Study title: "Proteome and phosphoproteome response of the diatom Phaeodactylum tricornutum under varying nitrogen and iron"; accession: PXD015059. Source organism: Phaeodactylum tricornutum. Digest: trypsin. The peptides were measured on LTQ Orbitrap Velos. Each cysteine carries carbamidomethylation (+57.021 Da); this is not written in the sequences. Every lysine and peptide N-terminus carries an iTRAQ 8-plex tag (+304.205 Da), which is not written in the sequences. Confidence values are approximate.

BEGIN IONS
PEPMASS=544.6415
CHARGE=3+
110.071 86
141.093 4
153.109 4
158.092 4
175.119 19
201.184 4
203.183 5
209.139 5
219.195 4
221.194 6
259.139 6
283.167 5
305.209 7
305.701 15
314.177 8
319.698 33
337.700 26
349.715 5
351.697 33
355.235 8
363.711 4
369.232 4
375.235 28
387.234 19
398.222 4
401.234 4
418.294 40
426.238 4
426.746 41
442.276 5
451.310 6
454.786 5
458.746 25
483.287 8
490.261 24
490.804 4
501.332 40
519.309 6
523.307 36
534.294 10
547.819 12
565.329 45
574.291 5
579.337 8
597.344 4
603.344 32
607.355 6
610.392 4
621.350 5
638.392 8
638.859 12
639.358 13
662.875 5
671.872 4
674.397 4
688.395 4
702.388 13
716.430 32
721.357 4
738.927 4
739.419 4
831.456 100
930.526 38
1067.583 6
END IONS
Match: LM(ox)HVDLIDVTR
Confidence in the match: 0.99
Calculated mass: 1630.9019 Da | Precursor error: +0.5 ppm | Matched intensity: 65% | Cleavages seen: 9 of 10 | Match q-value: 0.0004 | Source protein: PDZ domain-containing protein (PHATRDRAFT_42501, B7FRI1) | Protein positions: 709-719 | Species: Phaeodactylum tricornutum | Precursor neutral mass: 1630.903 Da
Peak annotations:
y1 175.12
y3 375.24
y4 490.26
y5 603.34
y6 716.43
y7 831.46
y8 930.53
y9 1067.58
y9 2+ 534.29
b1 418.29
b2 565.33
b3 702.39
b3 2+ 351.70
b4 2+ 401.23
b5 2+ 458.75
y1-NH3 158.09
y2-NH3 259.14
y6-H2O 2+ 349.72
b2-CH4SO 501.33
b3-CH4SO 638.39
a3 674.40
p-CH4SO 3+ 523.31
immonium H 110.07